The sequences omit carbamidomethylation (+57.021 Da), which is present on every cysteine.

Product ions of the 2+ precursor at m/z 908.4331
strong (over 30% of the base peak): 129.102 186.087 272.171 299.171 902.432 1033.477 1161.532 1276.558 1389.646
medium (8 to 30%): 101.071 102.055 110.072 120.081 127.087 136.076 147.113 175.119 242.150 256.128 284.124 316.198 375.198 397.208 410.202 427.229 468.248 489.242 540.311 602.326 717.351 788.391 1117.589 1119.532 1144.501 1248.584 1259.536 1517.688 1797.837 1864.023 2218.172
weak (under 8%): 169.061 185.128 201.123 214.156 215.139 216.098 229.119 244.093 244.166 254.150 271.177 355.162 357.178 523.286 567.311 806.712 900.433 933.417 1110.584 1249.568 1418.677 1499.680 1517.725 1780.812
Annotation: immonium Q (101.071), immonium E (102.055), b2-NH3 (169.061), y1 (175.119), b2 (186.087), internal ID-CO (201.123), internal LQ-CO (214.156), internal DQ-CO (216.098), internal ID (229.119), internal LQ (242.150), internal DQ (244.093), a3 (271.177), b3 (299.171), internal QID (357.178), y3 (375.198), b4-NH3 (410.202), b4 (427.229), y4 (489.242), b5-NH3 (523.286), b5 (540.311), y5 (602.326), y6 (717.351), y7 (788.391), y8 (902.432), y9 (1033.477), y10-NH3 (1144.501), y10 (1161.532), y11-NH3 (1259.536), y11 (1276.558), y12 (1389.646), y13-H2O (1499.680), y13 (1517.688)
Candidate: ANLQIDQMNADLNAER [secure, 99%]
Modifications: none
Chemical formula: C73H122N24O28S
Calculated monoisotopic mass: 1814.8581 Da
Error: -3.6 ppm
Explained intensity: 61%
Bonds covered: 13 of 15
Protein's organism: Gallus gallus
Precursor neutral mass: 1814.852 Da
Order not fixed by the main ion series: A1-N2, A14-E15

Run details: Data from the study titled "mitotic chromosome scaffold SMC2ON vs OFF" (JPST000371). Sample: Gallus gallus. Sample conditions: material: mitotic chromosome scaffold; silac mix: SMC2 on versus SMC2 off. Proteolytic enzyme: trypsin. The data come from LTQ Orbitrap Velos.